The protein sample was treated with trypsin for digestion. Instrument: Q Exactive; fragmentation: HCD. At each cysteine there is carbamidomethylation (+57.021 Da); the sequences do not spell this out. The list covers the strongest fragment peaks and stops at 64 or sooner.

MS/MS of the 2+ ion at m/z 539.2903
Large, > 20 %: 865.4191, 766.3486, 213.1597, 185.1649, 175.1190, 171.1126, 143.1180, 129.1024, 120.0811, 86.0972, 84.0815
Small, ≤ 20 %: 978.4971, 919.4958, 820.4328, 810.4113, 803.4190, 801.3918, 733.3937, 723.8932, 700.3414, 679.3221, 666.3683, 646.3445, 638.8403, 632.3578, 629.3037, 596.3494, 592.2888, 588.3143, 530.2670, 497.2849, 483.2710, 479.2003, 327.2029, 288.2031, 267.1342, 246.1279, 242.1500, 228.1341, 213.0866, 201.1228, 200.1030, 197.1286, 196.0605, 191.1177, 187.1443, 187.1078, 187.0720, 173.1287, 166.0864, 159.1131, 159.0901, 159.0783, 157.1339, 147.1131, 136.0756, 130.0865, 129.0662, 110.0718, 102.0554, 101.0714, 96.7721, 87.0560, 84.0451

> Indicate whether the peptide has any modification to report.
No modifications to list.

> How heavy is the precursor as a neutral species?
Mass (neutral) 1076.566 Da, computed as (m/z − 1.00728) × 2.

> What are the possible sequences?
* VLVSSLCSGR (prob. 99%)

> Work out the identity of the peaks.
immonium L/I	86.0972
y1	175.1190
a2	185.1649
b2	213.1597
y4	479.2003
y5	592.2888
y6	679.3221
y7	766.3486
y8	865.4191
y9	978.4971

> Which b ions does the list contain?
b2.

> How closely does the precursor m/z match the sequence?
The theoretical value, m/z 539.2897, yields a relative error of +1.1 ppm.

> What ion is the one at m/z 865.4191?
You are looking at y8 at m/z 865.4191, which corresponds to the last 8 residues (VSSLCSGR), charge 1+.

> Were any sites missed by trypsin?
None.